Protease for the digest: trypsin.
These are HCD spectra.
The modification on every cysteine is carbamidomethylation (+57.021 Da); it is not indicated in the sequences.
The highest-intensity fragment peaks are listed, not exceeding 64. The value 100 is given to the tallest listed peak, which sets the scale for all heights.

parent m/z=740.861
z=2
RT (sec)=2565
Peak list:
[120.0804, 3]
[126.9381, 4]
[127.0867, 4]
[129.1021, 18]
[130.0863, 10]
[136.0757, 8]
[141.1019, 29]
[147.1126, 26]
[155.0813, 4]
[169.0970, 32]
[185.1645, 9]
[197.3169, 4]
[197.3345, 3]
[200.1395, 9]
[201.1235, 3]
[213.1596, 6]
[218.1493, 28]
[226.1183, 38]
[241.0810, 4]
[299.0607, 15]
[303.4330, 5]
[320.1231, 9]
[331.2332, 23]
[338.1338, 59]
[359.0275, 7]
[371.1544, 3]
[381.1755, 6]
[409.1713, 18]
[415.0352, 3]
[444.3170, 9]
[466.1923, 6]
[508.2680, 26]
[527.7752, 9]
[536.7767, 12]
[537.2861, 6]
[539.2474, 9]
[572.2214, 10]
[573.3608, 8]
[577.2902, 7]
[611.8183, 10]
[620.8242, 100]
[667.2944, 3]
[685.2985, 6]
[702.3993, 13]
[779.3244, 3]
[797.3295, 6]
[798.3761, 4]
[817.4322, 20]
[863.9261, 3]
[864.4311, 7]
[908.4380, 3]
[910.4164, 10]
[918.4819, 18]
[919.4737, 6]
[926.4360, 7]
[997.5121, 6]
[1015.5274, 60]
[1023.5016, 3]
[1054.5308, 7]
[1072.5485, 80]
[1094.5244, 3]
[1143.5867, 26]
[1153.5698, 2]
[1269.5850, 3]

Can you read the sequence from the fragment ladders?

In neutral form, the 2+ precursor at m/z 740.861 has a mass of 1479.707 Da.

Start at 19.018 (water plus a proton) and follow the y series from the C-terminus:
y1 147.1126: +128.0948 = K
y2 218.1493: +71.0367 = A
y3 331.2332: +113.0839 = L/I
y4 444.3170: +113.0838 = L/I
y5 573.3608: +129.0438 = E
y6 702.3993: +129.0385 = E
y7 817.4322: +115.0329 = D
y8 918.4819: +101.0497 = T
y9 1015.5274: +97.0455 = P
y10 1072.5485: +57.0211 = G
y11 1143.5867: +71.0382 = A
Step from the final y ion to the whole peptide (MH+): 337.13 = a gap, not read here

For the b series, read from the N-terminus and start from a proton (1.007):
b 241.0810: +240.0737 = a gap, not read here
b 338.1338: +97.0528 = P
b 409.1713: +71.0375 = A
b 466.1923: +57.0210 = G
b 779.3244: +313.1321 = a gap, not read here

So far the sequence reads [240.0737 Da]PAGPTDEELLAK, with masses in place of the unread parts. Leu and Ile weigh the same, so both are written L.

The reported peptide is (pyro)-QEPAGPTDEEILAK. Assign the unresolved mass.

- (pyro)-QE: calculated 240.075, observed 240.0737
The peptide's calculated mass is 1479.709 Da.

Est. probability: 0.99
Fragment annotation: internal GP-CO at 127.0867, y1-H2O at 129.1021, y1-NH3 at 130.0863, internal PA-CO at 141.1019, y1 at 147.1126, internal GP at 155.0813, internal PA at 169.0970, y2-H2O at 200.1395, y2-NH3 at 201.1235, y2 at 218.1493, internal PAG at 226.1183, b2 at 241.0810, b3-H2O at 320.1231, y3 at 331.2332, b3 at 338.1338, internal GPTD at 371.1544, a4 at 381.1755, b4 at 409.1713, y4 at 444.3170, b5 at 466.1923, y9++ at 508.2680, y10-H2O++ at 527.7752, y10++ at 536.7767, internal PAGPTD at 539.2474, internal PTDEE at 572.2214, y5 at 573.3608, y12-H2O++ at 611.8183, y12++ at 620.8242, internal PTDEEI at 685.2985, y6 at 702.3993, b8 at 779.3244, y7 at 817.4322, y8 at 918.4819, y9-H2O at 997.5121, y9 at 1015.5274, y10-H2O at 1054.5308, y10 at 1072.5485, y11 at 1143.5867